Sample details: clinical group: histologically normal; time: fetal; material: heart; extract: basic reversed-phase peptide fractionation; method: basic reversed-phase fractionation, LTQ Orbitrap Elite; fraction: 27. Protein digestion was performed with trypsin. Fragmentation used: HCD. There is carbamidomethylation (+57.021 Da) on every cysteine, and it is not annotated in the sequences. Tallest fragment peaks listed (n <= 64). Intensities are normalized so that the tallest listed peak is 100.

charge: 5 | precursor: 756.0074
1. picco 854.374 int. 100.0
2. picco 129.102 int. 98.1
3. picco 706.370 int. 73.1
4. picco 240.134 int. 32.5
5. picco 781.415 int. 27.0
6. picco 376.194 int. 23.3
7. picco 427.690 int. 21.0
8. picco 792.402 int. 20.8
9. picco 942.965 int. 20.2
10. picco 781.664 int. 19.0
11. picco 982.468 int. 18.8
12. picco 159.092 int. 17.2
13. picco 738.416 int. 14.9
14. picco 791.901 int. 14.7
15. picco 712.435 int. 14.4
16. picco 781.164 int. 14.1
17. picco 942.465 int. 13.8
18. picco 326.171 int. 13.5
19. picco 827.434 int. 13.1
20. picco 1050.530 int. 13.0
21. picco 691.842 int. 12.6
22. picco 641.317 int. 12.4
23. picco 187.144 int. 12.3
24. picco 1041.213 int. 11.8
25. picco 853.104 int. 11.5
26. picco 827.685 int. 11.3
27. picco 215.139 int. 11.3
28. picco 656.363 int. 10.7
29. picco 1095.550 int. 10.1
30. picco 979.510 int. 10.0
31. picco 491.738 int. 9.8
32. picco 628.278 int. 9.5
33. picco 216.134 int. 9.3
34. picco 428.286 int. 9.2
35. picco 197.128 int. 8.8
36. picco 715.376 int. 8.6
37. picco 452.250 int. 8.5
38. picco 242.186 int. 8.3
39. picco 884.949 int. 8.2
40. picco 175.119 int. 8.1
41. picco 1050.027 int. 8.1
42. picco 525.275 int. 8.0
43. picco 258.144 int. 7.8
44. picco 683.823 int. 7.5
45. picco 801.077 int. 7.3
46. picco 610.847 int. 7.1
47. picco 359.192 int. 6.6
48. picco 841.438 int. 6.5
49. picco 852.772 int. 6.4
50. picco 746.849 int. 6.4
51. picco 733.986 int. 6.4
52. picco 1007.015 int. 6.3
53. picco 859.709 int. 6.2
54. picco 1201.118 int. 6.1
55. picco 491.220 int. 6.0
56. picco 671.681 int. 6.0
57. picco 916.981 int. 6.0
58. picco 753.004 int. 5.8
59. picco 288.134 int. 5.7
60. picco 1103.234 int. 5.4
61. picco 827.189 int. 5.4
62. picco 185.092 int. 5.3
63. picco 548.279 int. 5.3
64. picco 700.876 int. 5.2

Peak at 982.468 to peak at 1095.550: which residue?
The interval measures 113.082 and matches leucine or isoleucine (L/I), residue mass 113.084.

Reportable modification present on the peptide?
None.

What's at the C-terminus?
Arginine, written R.

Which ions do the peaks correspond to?
y_1 = 175.119; y_4 = 376.194; y_5 = 491.220; y_6 = 628.278; y_8 = 854.374; y_8^2+ = 427.690; y_9 = 982.468; y_9^2+ = 491.738; y_10 = 1095.550; y_10^2+ = 548.279; y_11^2+ = 641.317; y_12^2+ = 691.842; y_14^2+ = 791.901; y_15^2+ = 841.438; y_16^2+ = 884.949; y_17^2+ = 942.465; y_19^2+ = 1050.027; y_24^3+ = 852.772; b_2 = 215.139; b_6 = 656.363; b_9 = 979.510; b_11^2+ = 610.847; b_2-18 = 197.128; b_3-18 = 326.171; a_2 = 187.144; internal PS = 185.092; internal SK = 216.134; internal EK-18 = 240.134; internal KL = 242.186; internal EK = 258.144; internal TW = 288.134; internal TEK = 359.192; internal PPEK = 452.250; imm. W = 159.092; y_14^2+ M+1 = 792.402; y_24^3+ M+1 = 853.104; y_17^2+ M+1 = 942.965; y_19^2+ M+1 = 1050.530

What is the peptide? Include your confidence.
ITEKPSPPEKLGVTSISKDSVSLTWLKPEHDGGSR
Estimated confidence: 0.99

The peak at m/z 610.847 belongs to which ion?
m/z 610.847 represents b_11^2+, namely the first 11 residues (ITEKPSPPEKL), charge 2+.

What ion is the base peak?
m/z: 854.374 | Ion: y_8 | Description: the last 8 residues (PEHDGGSR), charge 1+